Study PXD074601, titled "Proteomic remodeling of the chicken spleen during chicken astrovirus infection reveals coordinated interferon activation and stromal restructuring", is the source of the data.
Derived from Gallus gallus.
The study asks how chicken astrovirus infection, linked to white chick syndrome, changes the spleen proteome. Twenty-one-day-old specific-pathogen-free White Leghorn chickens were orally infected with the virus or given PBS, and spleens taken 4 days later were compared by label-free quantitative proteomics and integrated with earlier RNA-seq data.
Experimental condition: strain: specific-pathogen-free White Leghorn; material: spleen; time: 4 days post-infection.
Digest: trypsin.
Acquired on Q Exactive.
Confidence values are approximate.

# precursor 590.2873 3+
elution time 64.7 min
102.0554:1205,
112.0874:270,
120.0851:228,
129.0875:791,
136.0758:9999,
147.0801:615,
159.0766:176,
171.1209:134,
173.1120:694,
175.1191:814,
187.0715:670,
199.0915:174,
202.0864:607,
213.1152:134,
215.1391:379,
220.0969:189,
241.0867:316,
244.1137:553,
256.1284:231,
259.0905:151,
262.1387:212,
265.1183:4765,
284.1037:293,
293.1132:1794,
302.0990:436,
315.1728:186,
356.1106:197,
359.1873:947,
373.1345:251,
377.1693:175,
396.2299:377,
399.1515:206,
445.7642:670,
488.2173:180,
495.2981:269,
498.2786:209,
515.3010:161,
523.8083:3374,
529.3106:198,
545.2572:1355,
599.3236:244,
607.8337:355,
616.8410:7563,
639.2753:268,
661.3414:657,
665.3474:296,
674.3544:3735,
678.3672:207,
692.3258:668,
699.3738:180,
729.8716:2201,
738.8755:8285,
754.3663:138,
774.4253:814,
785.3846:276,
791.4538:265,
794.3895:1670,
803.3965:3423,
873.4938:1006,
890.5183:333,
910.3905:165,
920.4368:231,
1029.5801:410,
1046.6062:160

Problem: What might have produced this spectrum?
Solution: YEEDGEGVVLYRPSR (almost certain, 99%)

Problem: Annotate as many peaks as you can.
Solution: imm(E) at 102.0554, imm(R-NH3) at 112.0874, imm(Y) at 136.0758, GE-CO internal at 159.0766, y1 at 175.1191, GE internal at 187.0715, EE internal at 259.0905, a2 at 265.1183, b2 at 293.1132, EDG internal at 302.0990, y6^2+ at 396.2299, y7^2+ at 445.7642, y8^2+ at 495.2981, y4-NH3 at 498.2786, y4 at 515.3010, y9^2+ at 523.8083, y11-H2O^2+ at 607.8337, y11^2+ at 616.8410, y5-NH3 at 661.3414, y12-H2O^2+ at 665.3474, y12^2+ at 674.3544, y5 at 678.3672, y13-H2O^2+ at 729.8716, y13^2+ at 738.8755, y6-NH3 at 774.4253, y6 at 791.4538, y14-H2O^2+ at 794.3895, y14^2+ at 803.3965, y7-NH3 at 873.4938, y7 at 890.5183, y9-NH3 at 1029.5801, y9 at 1046.6062
Likely co-fragmented peptide: AGEDLFPADDK [z=2] - y2 at 262.1387, b4 at 373.1345, y3 at 377.1693, y5 at 545.2572, y6 at 692.3258, y8 at 920.4368